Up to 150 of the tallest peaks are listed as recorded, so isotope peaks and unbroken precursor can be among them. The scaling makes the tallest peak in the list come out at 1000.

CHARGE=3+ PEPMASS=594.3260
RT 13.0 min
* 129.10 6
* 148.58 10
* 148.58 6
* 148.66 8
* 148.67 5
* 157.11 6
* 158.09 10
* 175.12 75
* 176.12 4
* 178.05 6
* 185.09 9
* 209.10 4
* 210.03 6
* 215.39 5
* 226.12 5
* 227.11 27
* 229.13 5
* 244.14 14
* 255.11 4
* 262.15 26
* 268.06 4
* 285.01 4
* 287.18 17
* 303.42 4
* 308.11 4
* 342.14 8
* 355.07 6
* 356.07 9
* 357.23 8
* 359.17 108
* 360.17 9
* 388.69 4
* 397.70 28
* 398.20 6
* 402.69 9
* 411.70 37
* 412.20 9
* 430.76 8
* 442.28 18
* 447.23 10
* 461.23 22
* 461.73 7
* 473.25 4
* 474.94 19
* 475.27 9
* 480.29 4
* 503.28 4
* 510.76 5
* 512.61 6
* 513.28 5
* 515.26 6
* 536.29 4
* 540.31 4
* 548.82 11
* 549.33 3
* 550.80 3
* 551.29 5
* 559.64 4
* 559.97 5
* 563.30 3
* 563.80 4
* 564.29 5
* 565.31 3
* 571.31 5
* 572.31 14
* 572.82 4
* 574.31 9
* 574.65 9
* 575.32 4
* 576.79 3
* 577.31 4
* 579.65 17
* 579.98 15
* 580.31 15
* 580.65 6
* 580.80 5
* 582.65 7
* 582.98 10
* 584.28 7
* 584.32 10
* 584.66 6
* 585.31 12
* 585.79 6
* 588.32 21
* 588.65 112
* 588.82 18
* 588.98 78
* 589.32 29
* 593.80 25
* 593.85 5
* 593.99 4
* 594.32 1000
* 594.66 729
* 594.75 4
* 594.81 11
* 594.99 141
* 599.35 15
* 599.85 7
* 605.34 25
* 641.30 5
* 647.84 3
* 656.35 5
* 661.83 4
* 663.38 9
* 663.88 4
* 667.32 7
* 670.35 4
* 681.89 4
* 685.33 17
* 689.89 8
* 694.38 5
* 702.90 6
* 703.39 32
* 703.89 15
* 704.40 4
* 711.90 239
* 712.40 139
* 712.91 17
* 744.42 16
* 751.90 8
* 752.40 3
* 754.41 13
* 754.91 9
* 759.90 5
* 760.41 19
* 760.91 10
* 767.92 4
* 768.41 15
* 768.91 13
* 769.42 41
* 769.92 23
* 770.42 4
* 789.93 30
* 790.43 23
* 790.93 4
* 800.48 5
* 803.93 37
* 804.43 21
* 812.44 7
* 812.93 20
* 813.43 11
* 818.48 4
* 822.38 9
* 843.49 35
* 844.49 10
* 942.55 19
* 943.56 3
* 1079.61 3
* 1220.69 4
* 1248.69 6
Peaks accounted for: 175.12: y1 +R; 442.28: y4 +PVA; 605.34: y5 +Y; 430.76: y7++ +VR; 480.29: y8++ +V; 548.82: y9++ +H; 599.35: y10++ +T; 663.38: y11++ +Q; 711.90: y12++ +P; 474.94: y12+++; 769.42: y13++ +D; 513.28: y13+++; 565.31: y14+++ +R; 244.14: b2 +SR; 359.17: b3 +D; 584.28: b5 +PQ; 685.33: b6 +T; 822.38: b7 +H; 411.70: b7++; 461.23: b8++ +V; 510.76: b9++ +V; 588.82: b10++ +R; 670.35: b11++ +Y; 768.41: b13++ +PV; 803.93: b14++ +A; 157.11: y1-H2O; 158.09: y1-NH3; 229.13: y2-NH3; 744.42: y6-NH3; 843.49: y7-NH3; 942.55: y8-NH3; 1079.61: y9-NH3; 540.31: y9-NH3++; 702.90: y12-H2O++; 703.39: y12-NH3++; 760.41: y13-H2O++; 227.11: b2-NH3; 342.14: b3-NH3; 667.32: b6-H2O; 402.69: b7-H2O++; 580.31: b10-NH3++; 661.83: b11-NH3++; 759.90: b13-NH3++; 588.32: precursor-H2O+++; 588.65: precursor-NH3+++; 594.32: precursor+++; 226.12: internal PQ; 563.30: internal PQTHV; 176.12: y1 M+1; 360.17: b3 M+1; 412.20: b7++ M+1; 461.73: b8++ M+1; 475.27: y12+++ M+1; 549.33: y9++ M+1; 588.98: precursor-NH3+++ M+1; 589.32: precursor-NH3+++ M+2; 594.66: precursor+++ M+1; 594.99: precursor+++ M+2; 599.85: y10++ M+1; 663.88: y11++ M+1; 703.89: y12-NH3++ M+1; 704.40: y12-NH3++ M+2; 712.40: y12++ M+1; 712.91: y12++ M+2; 760.91: y13-H2O++ M+1; 768.91: b13++ M+1; 769.92: y13++ M+1; 770.42: y13++ M+2; 804.43: b14++ M+1; 844.49: y7-NH3 M+1; 943.56: y8-NH3 M+1
Rank 1: SRDPQTHVVRYPVAR
How sure: 99%
Modifications: none
Chemical formula: C77H125N27O22
Calculated monoisotopic mass: 1779.9492 Da
Explained intensity: 85%
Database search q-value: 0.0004
Source protein: Uncharacterized protein (NITINOP_0616, A0A0S4KMK7)

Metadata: This one is from Candidatus Nitrospira inopinata. Proteolysis: trypsin. MS/MS on Q Exactive HF, fragmentation by HCD.